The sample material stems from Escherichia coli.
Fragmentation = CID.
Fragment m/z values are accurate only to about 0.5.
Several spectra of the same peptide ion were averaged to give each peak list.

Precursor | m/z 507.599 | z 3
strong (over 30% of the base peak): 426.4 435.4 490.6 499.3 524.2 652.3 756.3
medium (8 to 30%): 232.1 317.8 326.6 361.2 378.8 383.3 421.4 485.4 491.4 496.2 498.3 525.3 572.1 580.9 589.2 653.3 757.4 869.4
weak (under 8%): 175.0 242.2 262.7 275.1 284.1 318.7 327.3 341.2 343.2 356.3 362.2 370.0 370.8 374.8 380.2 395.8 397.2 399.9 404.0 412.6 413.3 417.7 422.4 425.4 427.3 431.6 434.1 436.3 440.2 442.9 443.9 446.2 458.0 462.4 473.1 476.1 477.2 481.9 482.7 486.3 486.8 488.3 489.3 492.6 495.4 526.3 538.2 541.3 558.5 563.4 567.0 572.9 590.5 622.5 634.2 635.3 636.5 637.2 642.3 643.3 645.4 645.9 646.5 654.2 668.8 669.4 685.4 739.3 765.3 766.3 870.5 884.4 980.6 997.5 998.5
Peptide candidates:
  ALRAETNIQYEGR (0.99)
Modifications: none
Chemical formula: C64H105N21O22
Theoretical neutral mass: 1519.7743 Da
Share of listed intensity explained: 69%
Protein match: D-amino acid dehydrogenase (dadA, P0A6J5)
Species: Escherichia coli
Residues whose order the peaks leave open: A1-L2, R3-E5
Marked peaks: 524.2: y(4), 435.4: b(8)++, 652.3: y(5), 490.6: y(8)++, 499.3: b(9)++, 426.4: b(8)-H2O++, 756.3: b(7), 361.2: y(3), 383.3: y(6)++, 653.3: y(5) isotope, 580.9: b(10)++, 525.3: y(4) isotope, 326.6: y(5)++, 869.4: b(8), 378.8: b(7)++, 232.1: y(2), 757.4: b(7) isotope, 645.4: b(11)++, 765.3: y(6), 642.3: b(6), 541.3: b(5), 870.5: b(8) isotope, 668.8: y(11)++, 175.0: y(1), 997.5: b(9), 362.2: y(3) isotope, 739.3: b(7)-NH3, 343.2: y(3)-H2O, 766.3: y(6) isotope, 643.3: b(6) isotope, 998.5: b(9) isotope